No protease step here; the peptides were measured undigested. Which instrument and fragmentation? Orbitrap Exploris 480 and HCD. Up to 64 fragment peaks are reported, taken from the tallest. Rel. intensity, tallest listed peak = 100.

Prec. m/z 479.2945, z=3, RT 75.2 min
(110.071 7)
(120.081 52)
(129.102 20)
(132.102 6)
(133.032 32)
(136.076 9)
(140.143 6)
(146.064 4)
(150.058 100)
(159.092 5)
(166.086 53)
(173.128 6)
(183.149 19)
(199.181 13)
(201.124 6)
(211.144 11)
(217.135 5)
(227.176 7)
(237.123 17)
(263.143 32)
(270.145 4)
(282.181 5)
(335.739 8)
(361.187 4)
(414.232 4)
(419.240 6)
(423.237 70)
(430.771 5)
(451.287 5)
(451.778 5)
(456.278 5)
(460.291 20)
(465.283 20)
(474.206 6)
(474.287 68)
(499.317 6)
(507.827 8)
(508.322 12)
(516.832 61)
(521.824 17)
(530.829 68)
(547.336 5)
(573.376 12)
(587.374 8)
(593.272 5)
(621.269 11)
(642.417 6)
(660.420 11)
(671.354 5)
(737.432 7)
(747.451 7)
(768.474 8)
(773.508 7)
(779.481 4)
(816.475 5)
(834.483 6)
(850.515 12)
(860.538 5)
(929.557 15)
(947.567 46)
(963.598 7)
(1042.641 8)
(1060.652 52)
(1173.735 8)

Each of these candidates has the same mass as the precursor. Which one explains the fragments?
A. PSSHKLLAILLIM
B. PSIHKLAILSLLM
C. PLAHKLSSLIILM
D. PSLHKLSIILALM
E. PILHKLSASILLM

Pick C, PLAHKLSSLIILM.

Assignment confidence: 0.99
Peaks accounted for: 110.071 (imm H) | 150.058 (y1) | 173.128 (int LS-CO) | 183.149 (a2) | 199.181 (int LI-CO) | 201.124 (int LS) | 211.144 (b2) | 227.176 (int LI) | 263.143 (y2) | 282.181 (b3) | 419.240 (b4) | 465.283 (b9-H2O^2) | 474.287 (b9^2) | 521.824 (b10-H2O^2) | 530.829 (b10^2) | 547.336 (b5) | 587.374 (b11^2) | 660.420 (b6) | 747.451 (b7) | 816.475 (b8-H2O) | 834.483 (b8) | 929.557 (b9-H2O) | 947.567 (b9) | 1042.641 (b10-H2O) | 1060.652 (b10) | 1173.735 (b11)